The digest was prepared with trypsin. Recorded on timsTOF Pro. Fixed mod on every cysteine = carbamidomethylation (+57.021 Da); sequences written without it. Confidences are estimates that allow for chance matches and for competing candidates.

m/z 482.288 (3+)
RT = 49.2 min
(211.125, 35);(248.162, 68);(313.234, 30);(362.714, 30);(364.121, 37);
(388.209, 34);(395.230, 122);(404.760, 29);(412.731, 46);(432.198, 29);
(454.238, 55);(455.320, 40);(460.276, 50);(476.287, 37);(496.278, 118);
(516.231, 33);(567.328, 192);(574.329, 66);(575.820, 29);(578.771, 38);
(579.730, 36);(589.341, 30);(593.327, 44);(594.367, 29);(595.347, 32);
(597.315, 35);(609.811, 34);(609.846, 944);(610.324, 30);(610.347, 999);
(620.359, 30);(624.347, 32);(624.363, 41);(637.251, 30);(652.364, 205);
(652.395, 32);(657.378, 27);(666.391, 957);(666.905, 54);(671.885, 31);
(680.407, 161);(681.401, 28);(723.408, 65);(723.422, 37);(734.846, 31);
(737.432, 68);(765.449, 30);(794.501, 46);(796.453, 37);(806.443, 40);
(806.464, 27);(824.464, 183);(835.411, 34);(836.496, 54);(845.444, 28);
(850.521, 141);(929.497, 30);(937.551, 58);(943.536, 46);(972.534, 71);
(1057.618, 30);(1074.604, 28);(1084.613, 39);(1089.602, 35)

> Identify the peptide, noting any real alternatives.
  LLARPELGVTFTK, probability 99%

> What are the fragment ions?
248.16 is y2; 395.23 is y3; 476.29 is p-H2O(3+); 496.28 is y4; 574.33 is y10(2+); 595.35 is y5; 609.85 is y11(2+); 610.35 is y11(2+) isotope; 652.36 is y6; 657.38 is y12-H2O(2+); 666.39 is y12(2+); 680.41 is b6; 765.45 is y7; 850.52 is b8

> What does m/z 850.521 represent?
Peak m/z 850.521 -> b8: the first 8 residues (LLARPELG), charge 1+.

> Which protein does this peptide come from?
glycogenin glucosyltransferase (XAT740_LOCUS18175, A0A814NX25, Adineta ricciae), residues 74 to 86 (shared; other genes: 3).

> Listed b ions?
b6 and b8.